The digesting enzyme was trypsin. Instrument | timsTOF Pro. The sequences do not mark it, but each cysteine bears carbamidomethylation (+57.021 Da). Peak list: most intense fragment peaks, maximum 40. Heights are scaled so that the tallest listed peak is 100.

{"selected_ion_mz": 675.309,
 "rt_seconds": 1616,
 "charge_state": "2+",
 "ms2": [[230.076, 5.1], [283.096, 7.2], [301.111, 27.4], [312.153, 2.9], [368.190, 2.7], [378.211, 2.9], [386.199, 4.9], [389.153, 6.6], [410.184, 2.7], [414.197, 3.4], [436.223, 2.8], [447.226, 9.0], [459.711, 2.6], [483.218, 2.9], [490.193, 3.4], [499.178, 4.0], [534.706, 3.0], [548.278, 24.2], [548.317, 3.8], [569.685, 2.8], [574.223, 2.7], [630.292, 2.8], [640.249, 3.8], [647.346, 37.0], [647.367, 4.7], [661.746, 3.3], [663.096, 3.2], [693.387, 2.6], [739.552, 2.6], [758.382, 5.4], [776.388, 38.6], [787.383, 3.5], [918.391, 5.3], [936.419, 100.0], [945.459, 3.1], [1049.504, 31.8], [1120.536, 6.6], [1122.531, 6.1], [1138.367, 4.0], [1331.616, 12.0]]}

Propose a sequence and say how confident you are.
NDAICEVTGQSR
Estimated confidence: near certain, 99%

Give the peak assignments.
y4 447.226
y5 548.278
y6 647.346
y7 776.388
y8 936.419
y9 1049.504
y10 1120.536
b2 230.076
b3 301.111
b4 414.197
b5 574.223
y7-H2O 758.382
y8-H2O²⁺ 459.711
a4 386.199
int(CEVT) 490.193

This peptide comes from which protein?
Milk fat globule EGF and factor V/VIII domain containing b (A0A8C7VYA2, Oncorhynchus mykiss), residues 78 to 89 (not unique: other genes encoding it, 6).

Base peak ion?
The peak at m/z 936.419 is the ion y8, which here means the last 8 residues (CEVTGQSR), charge 1+.

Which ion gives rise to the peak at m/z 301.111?
m/z 301.111 is assigned as b3, that is, the first 3 residues (NDA), charge 1+.